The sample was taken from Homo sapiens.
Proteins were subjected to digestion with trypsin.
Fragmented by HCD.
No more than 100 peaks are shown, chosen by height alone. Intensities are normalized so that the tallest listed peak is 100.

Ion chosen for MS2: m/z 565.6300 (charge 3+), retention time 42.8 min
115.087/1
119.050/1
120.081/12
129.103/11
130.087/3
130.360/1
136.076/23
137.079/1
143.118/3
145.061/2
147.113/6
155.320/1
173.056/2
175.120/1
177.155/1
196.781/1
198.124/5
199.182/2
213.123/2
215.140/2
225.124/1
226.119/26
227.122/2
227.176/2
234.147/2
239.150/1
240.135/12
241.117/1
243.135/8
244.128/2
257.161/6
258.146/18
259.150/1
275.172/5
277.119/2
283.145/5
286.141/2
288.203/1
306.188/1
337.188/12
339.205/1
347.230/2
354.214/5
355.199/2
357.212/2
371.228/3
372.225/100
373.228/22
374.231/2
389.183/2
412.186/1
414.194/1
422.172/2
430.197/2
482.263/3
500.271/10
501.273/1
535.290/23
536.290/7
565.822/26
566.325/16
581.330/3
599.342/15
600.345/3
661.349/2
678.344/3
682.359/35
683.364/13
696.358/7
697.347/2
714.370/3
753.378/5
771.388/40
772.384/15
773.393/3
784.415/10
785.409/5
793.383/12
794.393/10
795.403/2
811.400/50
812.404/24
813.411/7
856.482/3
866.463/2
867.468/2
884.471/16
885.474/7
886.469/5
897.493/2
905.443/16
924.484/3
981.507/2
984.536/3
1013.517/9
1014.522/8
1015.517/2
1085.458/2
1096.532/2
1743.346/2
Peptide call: KELEVN[Deamidated]GIEFYPQK
Conf.: confident, 99%
Mods: deamidation on N6
Formula: C78H119N17O25
Matched intensity: 79%
Source protein: Neuronal-specific septin-3 (SEPTIN3, Q9UH03)
Location: 226-239
Species: Homo sapiens
Neutral mass: 1693.868 Da
Fragment assignments:
- y1, 147.113
- y2, 275.172
- y3, 372.225
- y4, 535.290
- y5, 682.359
- y6, 811.400
- y7, 924.484
- y8, 981.507
- y9, 1096.532
- b2, 258.146
- b3, 371.228
- b4, 500.271
- b5, 599.342
- b6, 714.370
- b7, 771.388
- b8, 884.471
- b9, 1013.517
- y1-H2O, 129.103
- y1-NH3, 130.087
- y2-H2O, 257.161
- y3-H2O, 354.214
- y3-NH3, 355.199
- y6-H2O, 793.383
- b2-H2O, 240.135
- b2-NH3, 241.117
- b4-H2O, 482.263
- b5-H2O, 581.330
- b6-H2O, 696.358
- b6-NH3, 697.347
- b7-H2O, 753.378
- b8-H2O, 866.463
- a8, 856.482
- internal N[Deamidated]G-CO, 145.061
- internal N[Deamidated]G, 173.056
- internal PQ-CO, 198.124
- internal EL-CO, 215.140
- internal EL-H2O, 225.124
- internal PQ, 226.119
- internal EL, 243.135
- internal EF, 277.119
- internal N[Deamidated]GI, 286.141
- internal YPQ, 389.183
- imm(F), 120.081
- imm(Y), 136.076
- imm(Y) iso1, 137.079
- internal PQ iso1, 227.122
- b2 iso1, 259.150
- y3 iso1, 373.228
- y3 iso2, 374.231
- b4 iso1, 501.273
- y4 iso1, 536.290
- b5 iso1, 600.345
- y5 iso1, 683.364
- y6-H2O iso1, 794.393
- y6 iso1, 812.404
- y6 iso2, 813.411
- b8-H2O iso1, 867.468
- b8 iso1, 885.474
- b9 iso1, 1014.522
- b9 iso2, 1015.517